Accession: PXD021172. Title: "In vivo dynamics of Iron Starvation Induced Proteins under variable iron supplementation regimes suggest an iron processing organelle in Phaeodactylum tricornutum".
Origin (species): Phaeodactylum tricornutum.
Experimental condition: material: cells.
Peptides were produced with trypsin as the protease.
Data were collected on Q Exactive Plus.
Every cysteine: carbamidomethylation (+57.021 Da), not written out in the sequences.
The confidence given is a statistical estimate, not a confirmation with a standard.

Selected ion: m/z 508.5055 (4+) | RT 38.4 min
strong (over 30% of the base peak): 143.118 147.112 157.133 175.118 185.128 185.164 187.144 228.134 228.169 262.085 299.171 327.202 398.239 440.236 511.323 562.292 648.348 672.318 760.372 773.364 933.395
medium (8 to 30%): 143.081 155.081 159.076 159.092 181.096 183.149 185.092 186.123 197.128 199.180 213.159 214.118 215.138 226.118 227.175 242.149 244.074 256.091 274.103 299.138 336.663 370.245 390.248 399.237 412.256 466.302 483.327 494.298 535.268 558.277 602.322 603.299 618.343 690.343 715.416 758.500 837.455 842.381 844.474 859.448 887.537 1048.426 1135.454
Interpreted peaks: {"y1": 175.118, "y3": 390.248, "y5": 562.292, "y7": 837.455, "y9^2": 558.277, "b3": 274.103, "b3-H2O": 256.091}
Candidate peptides: {"GDTIVLTTDYDFKGDSKR": "very likely"}
Mods: none | Theoretical neutral mass: 2029.9956 Da | Precursor error: -1.4 ppm | Matched intensity: 12% | Protein: Pyruvate kinase (PK4, Q2TSW7) | Location: 121-138 | Protein's organism: Phaeodactylum tricornutum | Measured neutral mass: 2029.993 Da | Stretches of unproven order: G1-T3, I4-D9, Y10-D11, F12-K13, G14-D15, S16-K17